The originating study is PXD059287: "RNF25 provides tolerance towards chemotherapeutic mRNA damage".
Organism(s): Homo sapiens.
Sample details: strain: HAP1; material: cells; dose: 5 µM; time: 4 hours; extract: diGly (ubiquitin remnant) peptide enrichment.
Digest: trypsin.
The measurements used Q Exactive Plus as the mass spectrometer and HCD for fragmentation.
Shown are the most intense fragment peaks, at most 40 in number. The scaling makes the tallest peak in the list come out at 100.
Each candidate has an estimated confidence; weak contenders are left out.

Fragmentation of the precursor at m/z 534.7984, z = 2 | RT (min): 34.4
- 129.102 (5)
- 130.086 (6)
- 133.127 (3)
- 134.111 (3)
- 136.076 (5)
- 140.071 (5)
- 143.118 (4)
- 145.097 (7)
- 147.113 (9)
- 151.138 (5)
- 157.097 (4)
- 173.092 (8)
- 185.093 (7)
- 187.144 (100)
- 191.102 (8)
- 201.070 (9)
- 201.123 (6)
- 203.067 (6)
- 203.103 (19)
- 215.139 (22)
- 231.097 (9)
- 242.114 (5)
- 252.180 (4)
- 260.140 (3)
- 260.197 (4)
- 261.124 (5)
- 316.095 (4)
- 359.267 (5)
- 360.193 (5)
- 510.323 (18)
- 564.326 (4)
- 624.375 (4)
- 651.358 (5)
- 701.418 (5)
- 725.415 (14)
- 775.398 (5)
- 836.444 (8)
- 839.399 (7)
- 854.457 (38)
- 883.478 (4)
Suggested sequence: TLETNPYVK(+4)
Reliability: almost certain
Modifications: a SILAC label on K9
Calculated mass: 1067.5801 Da
Cleavages seen: 4 of 8
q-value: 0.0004
Species: Homo sapiens
Precursor neutral mass: 1067.582 Da
Ions assigned: y1-H2O+ = 133.127, y1-NH3+ = 134.111, Imm-Y = 136.076, y1+ = 151.138, a2+ = 187.144, int. ET-CO = 203.103, b2+ = 215.139, int. ET = 231.097, int. PY = 261.124, int. PYV = 360.193, y4+ = 510.323, y6+ = 725.415, y7-H2O+ = 836.444, y7+ = 854.457